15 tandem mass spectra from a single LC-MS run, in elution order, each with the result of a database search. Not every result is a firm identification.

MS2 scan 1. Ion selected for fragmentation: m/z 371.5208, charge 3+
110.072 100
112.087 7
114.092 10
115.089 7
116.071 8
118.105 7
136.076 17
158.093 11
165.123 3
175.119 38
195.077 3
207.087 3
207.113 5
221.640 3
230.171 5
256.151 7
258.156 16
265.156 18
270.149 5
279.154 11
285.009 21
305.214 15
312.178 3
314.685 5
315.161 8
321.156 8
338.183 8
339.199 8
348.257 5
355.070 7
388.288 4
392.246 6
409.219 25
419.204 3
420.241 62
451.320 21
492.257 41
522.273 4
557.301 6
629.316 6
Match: no reliable match

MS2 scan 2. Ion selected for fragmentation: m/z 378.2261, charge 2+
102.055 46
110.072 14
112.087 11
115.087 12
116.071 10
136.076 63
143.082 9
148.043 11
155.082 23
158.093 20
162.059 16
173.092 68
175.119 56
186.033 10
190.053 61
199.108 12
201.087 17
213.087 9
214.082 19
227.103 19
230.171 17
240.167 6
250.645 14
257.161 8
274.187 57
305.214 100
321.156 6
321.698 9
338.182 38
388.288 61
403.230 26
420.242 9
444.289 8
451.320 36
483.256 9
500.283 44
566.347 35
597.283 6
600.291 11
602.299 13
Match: not identified

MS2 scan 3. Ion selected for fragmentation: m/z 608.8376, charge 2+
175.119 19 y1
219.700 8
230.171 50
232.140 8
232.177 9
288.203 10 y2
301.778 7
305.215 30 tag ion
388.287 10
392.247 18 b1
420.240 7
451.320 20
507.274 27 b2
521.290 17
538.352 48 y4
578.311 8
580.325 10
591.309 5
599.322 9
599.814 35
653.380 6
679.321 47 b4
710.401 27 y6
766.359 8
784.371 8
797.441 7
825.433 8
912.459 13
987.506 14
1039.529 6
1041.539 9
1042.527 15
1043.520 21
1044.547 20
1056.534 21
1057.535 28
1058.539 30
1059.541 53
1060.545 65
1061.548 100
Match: [+304.2071]-SDDGHILR, low, 45% or [+304.2071]-SDGDHILR, very low, 10%
The order of two neighbouring residues is in doubt.

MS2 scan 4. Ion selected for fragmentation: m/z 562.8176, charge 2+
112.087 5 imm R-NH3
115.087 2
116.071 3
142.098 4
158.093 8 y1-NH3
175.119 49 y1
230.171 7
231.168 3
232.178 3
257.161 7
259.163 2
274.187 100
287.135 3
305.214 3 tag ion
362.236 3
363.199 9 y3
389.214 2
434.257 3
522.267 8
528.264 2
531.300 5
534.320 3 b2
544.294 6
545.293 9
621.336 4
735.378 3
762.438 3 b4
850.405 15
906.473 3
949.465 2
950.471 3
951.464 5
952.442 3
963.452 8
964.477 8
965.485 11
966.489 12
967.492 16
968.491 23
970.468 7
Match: [+304.2071]-TQIDTSR, very low, 30%

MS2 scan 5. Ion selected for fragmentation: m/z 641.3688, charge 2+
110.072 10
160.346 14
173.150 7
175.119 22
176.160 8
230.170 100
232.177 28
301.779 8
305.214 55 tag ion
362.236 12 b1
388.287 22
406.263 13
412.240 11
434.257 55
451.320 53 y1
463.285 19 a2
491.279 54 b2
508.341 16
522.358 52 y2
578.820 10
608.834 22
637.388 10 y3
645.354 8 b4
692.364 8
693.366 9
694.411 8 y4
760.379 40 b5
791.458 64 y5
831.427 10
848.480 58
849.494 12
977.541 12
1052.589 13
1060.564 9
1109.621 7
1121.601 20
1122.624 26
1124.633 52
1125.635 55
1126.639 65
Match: [+304.2071]-GEPGDAK[+304.2071], high, 95%
Formula: C43[13C]14H94N10[15N]4O18 | Theoretical neutral mass: 1280.7222 Da

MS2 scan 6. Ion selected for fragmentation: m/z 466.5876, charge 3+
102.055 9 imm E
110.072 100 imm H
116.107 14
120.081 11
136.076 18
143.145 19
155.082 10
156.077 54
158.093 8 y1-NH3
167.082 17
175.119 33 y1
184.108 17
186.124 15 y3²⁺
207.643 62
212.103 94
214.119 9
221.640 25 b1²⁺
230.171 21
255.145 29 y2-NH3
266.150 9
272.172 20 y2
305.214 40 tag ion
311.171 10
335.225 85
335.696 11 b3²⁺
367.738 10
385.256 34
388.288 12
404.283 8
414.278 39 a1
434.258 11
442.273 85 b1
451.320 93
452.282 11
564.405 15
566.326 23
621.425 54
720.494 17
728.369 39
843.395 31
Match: [+304.2071]-HEVPEMVPR, low, 55%

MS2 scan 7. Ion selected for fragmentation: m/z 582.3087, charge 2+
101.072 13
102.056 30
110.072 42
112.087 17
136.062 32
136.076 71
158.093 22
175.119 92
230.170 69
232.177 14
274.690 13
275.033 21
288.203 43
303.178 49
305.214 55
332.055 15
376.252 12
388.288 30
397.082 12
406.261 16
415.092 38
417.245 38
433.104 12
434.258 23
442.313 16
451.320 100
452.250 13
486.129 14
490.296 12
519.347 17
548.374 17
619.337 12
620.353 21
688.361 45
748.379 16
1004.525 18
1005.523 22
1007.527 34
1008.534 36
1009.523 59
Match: not identified

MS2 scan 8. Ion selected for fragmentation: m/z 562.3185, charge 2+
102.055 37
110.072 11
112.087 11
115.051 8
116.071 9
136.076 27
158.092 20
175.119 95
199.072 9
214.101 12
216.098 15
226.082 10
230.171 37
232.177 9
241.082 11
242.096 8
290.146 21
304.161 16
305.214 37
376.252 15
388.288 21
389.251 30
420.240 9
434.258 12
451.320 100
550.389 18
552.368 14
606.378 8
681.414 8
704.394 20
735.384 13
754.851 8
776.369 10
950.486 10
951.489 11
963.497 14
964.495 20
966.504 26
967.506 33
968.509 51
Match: none found

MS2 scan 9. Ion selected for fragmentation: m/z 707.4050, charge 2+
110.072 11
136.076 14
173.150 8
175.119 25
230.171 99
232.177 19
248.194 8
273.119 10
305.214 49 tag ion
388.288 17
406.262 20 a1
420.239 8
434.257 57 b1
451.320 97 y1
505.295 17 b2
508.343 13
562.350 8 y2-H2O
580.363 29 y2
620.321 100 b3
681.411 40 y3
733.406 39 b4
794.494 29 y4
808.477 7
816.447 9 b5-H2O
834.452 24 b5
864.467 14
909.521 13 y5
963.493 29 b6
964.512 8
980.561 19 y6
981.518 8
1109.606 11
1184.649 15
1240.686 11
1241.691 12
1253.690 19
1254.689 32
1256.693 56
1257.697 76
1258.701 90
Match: [+304.2071]-EADITEK[+304.2071], high, 95%
Formula: C49[13C]14H106N10[15N]4O21 | Theoretical neutral mass: 1412.8008 Da

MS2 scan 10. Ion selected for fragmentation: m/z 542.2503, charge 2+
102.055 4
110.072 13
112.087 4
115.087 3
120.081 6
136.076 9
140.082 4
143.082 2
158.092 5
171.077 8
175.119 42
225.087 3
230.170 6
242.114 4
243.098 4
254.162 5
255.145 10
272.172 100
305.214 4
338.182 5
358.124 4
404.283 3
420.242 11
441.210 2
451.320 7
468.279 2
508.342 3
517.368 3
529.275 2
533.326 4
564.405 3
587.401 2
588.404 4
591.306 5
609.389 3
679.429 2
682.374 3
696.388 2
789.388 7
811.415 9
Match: no confident match

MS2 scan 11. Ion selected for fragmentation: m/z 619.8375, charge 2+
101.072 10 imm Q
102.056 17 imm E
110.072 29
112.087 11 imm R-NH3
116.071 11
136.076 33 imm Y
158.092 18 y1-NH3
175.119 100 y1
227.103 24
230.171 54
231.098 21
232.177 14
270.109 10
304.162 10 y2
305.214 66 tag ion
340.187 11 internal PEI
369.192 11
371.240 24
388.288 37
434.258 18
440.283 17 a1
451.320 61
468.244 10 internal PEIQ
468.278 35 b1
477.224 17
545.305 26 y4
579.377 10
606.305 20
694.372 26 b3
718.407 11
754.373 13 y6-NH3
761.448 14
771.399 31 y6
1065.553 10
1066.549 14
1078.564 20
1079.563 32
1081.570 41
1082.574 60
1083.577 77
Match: [+304.2071]-YPEIQER, low, 60%

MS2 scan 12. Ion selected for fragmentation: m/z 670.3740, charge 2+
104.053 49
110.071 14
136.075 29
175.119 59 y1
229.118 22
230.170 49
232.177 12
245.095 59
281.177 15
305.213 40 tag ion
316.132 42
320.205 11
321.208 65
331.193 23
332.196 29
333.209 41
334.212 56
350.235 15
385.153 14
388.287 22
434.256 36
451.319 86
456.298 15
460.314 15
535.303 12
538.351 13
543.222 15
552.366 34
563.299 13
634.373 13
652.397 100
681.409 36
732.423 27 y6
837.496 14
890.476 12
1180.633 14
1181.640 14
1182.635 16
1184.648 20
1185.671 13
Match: [+304.2071]-STDTLTLER, low, 50%

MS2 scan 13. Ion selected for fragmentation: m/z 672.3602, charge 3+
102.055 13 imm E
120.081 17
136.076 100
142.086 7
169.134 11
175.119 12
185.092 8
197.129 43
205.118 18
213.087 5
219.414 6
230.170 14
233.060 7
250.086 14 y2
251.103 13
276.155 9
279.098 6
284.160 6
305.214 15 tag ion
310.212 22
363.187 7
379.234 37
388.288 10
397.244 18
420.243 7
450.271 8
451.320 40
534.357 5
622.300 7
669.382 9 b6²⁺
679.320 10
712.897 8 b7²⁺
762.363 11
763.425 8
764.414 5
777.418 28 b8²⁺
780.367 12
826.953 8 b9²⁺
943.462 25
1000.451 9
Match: [+304.2071]-QK[+304.2071]LEDDSEVLC[+57.0215]A, high, 85%
Formula: C73[13C]14H145N17[15N]4O30S | Theoretical neutral mass: 2014.0538 Da
Likely co-fragmented peptide: [+304.2071]-DSDGTYGVVDYTNYDDM[+15.9949]K[+304.2071] [z=4] - 451.320 is y1, 622.300 is b3, 679.320 is b4, 780.367 is b5, 1000.451 is b7

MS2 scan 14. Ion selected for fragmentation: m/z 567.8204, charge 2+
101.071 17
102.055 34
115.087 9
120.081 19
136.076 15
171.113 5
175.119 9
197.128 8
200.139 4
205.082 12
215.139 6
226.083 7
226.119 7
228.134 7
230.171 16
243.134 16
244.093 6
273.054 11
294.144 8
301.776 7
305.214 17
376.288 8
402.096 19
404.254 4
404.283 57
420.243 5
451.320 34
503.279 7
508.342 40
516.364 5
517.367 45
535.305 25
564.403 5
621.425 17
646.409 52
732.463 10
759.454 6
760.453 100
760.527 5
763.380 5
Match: no reliable match

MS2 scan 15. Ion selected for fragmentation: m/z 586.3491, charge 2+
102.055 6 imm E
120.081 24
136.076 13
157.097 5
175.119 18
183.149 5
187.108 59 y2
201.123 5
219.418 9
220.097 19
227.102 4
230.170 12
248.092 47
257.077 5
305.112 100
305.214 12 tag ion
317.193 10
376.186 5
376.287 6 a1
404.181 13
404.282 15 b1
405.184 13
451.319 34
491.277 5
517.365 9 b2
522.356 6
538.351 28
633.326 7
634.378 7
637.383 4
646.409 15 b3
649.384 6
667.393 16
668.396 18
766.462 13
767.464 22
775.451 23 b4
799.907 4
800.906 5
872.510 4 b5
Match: [+304.2071]-VLEEPLPA, moderate, 80%

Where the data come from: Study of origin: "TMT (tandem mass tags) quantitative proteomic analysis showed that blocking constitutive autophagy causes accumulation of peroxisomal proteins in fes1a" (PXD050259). The analysed material came from Arabidopsis thaliana. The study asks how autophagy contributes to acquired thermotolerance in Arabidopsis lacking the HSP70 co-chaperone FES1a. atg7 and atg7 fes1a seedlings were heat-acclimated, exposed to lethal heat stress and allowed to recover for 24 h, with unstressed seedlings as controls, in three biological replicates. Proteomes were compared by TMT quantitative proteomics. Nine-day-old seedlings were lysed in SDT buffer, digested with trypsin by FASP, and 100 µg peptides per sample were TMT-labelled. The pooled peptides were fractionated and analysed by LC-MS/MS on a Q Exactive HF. Recorded for this sample: material: seedlings; medium: MS solid medium. Proteins were proteolysed with trypsin. The instrument in this experiment was Q Exactive HF; ions were fragmented by HCD.